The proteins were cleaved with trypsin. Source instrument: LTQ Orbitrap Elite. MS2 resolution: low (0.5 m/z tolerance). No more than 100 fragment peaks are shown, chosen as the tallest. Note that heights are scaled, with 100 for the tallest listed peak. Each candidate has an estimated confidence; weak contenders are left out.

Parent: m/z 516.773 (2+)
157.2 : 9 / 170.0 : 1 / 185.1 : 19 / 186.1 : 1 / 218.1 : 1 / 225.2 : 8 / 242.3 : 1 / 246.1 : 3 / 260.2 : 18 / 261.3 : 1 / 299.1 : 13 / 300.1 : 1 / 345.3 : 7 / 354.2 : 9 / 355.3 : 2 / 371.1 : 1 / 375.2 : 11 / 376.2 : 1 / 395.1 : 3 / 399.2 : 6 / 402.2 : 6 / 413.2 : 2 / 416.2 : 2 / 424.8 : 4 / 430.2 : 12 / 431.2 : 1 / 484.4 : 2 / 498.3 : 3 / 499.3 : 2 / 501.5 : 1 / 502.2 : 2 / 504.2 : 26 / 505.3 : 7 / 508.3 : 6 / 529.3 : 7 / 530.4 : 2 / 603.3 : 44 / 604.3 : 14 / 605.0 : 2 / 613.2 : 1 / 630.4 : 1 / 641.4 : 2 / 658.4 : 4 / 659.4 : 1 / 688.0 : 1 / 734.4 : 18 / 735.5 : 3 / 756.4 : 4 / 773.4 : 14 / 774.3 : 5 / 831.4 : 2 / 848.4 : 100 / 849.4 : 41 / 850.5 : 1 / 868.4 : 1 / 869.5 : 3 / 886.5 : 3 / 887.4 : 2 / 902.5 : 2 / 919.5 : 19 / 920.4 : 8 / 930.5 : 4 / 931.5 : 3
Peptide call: IANMVEDLK
Confidence in the match: 99%
Mods: none
Calculated monoisotopic mass: 1031.5321 Da
Bond coverage: 8 of 8
Residues whose order the peaks leave open: none
Interpreted peaks: 848.4 is y7; 603.3 is y5; 849.4 is y7 13C; 504.2 is y4; 919.5 is y8; 185.1 is b2; 734.4 is y6; 260.2 is y2; 773.4 is b7; 604.3 is y5 13C; 299.1 is b3; 430.2 is b4; 375.2 is y3; 157.2 is a2; 920.4 is y8 13C; 529.3 is b5; 505.3 is y4 13C; 402.2 is a4; 774.3 is b7 13C; 658.4 is b6; 424.8 is y7²⁺; 756.4 is b7-NH3; 735.5 is y6 13C; 886.5 is b8; 869.5 is b8-NH3; 831.4 is y7-NH3; 641.4 is b6-NH3; 902.5 is y8-NH3; 887.4 is b8 13C; 530.4 is b5 13C; 431.2 is b4 13C; 376.2 is y3 13C; 659.4 is b6 13C